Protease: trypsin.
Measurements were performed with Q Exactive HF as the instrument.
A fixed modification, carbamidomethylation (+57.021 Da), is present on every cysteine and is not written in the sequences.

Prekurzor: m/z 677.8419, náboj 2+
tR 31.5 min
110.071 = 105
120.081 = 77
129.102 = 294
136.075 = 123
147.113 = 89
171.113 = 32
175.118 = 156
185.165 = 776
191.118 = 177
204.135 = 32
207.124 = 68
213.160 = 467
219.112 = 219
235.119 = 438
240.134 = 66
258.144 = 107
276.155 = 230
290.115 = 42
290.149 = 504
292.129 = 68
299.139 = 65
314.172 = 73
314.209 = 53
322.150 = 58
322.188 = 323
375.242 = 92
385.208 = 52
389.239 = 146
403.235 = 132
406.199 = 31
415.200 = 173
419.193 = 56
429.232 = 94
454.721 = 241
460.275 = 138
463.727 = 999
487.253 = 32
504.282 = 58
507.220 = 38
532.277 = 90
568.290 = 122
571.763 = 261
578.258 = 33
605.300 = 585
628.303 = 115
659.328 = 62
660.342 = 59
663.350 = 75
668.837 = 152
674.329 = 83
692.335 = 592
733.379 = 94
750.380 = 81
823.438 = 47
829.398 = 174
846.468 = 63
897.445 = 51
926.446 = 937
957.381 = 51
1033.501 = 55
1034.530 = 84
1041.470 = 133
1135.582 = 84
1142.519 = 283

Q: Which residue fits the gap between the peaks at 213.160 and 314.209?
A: Observed difference: 101.049. Matching residue: threonine (T). Residue mass: 101.048.

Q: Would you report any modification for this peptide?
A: No, none to report.

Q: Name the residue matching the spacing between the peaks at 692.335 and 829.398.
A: Observed difference: 137.063. Matching residue: histidine (H). Residue mass: 137.059.

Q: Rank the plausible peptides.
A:
1) VITDPHSPGEFR [confident, 99%]

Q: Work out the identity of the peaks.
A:
175.118: y1+
322.188: y2+
605.300: y5+
692.335: y6+
829.398: y7+
415.200: y7++
926.446: y8+
463.727: y8++
1041.470: y9+
1142.519: y10+
571.763: y10++
628.303: y11++
213.160: b2+
314.209: b3+
429.232: b4+
663.350: b6+
750.380: b7+
1033.501: b10+
674.329: y6-H2O+
406.199: y7-H2O++
454.721: y8-H2O++
185.165: a2+
668.837: precursor-H2O++
207.124: int PH-CO
235.119: int PH
322.150: int PHS
110.071: imm. H
120.081: imm. F

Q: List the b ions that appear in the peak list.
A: b2, b3, b4, b6, b7 and b10.